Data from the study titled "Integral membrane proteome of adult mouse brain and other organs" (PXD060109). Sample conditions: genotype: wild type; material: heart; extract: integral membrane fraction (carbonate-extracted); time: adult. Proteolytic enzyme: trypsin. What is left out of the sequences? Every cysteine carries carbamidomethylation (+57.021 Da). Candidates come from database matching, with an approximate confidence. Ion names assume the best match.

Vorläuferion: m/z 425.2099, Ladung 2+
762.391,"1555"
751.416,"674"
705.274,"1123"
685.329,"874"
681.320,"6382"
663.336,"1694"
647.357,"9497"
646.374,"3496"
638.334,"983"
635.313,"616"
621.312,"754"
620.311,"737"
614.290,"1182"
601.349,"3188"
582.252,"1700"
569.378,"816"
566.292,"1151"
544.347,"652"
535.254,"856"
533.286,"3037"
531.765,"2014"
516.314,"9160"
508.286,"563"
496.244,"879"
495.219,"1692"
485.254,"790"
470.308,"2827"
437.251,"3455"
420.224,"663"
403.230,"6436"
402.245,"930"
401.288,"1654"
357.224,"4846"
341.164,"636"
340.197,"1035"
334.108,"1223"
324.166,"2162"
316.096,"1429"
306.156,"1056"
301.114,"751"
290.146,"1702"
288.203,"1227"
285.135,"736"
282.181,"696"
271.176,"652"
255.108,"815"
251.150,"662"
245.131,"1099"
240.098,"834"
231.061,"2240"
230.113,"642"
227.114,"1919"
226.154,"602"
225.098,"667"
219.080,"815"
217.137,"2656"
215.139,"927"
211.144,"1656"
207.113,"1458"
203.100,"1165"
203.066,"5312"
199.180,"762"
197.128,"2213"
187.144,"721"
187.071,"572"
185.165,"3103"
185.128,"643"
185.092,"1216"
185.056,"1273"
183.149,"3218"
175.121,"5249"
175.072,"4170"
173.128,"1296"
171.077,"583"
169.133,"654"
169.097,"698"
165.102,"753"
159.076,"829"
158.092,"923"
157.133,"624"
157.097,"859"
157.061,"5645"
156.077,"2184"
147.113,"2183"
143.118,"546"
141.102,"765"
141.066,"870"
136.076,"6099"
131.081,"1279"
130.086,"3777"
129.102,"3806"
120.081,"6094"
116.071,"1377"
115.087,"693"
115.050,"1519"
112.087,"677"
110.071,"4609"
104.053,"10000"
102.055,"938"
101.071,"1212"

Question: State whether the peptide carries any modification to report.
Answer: Yep: formylation on S6.

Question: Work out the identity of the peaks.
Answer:
y1 175.121
y2 290.146
y3 403.230
y4 516.314
y5 647.357
y6 762.391
b2 203.066
b3 334.108
y1-NH3 158.092
b2-H2O 185.056
b3-H2O 316.096
a2 175.072
immonium M 104.053
immonium R-NH3 112.087

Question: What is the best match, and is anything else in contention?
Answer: SDMLLS(+27.99)R
Confidence: high
Other contenders: none found

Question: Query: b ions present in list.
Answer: b2 and b3.

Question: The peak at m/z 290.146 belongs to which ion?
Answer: The m/z 290.146 peak is y2, meaning the last 2 residues (SR), charge 1+.